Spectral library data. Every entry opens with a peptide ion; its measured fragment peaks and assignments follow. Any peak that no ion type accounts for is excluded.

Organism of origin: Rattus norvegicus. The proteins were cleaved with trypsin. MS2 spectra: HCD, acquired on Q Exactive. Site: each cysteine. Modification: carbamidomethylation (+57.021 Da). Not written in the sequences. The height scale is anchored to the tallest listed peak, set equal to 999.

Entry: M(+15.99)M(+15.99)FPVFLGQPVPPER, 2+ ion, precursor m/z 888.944
175.119 769 y1
231.079 148 b2-CH4SO
295.078 655 b2
304.161 371 y2
378.147 370 b3-CH4SO
414.151 129 a3
442.146 260 b3
498.267 645 y4
638.264 140 b5
694.397 293 y6
879.474 320 y8
992.541 198 y9
1139.619 401 y10
1335.742 999 y12
1482.794 275 y13
ID confidence: 99%

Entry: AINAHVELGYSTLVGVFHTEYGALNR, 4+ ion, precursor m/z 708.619
157.134 318 a2
175.119 121 y1
185.128 101 b2
185.165 103 internal-LV-CO
187.144 184 internal-TL-CO
193.097 118 internal-GY-CO
213.160 74 internal-LV
215.139 110 internal-TL
221.093 72 internal-GY
256.166 106 internal-VGV
285.134 238 internal-FH
289.160 73 y2
299.171 66 b3
323.146 92 internal-NAH
402.245 77 y3
441.223 93 internal-GVFH
479.270 120 a5
507.266 216 b5
521.755 126 y9-H2O^2
530.305 270 y5
530.762 201 y9^2
595.289 82 y10-H2O^2
604.292 122 y10^2
606.335 316 b6
673.335 84 y12-H2O^2
682.340 504 y12^2
693.365 382 y6
722.874 132 y13-H2O^2
731.875 461 y13^2
735.377 442 b7
788.414 159 y14^2
822.408 419 y7
838.935 100 y15^2
848.461 336 b8
882.456 89 y16^2
905.478 939 b9
923.457 999 y8
1040.552 83 a10
1042.511 86 y9-H2O
1043.486 88 y9-NH3
1060.513 541 y9
1068.546 357 b10
1137.562 171 b11-H2O
1155.578 77 b11
1207.582 385 y10
1238.613 243 b12-H2O
1256.614 78 b12
1363.672 168 y12
ID confidence: 99%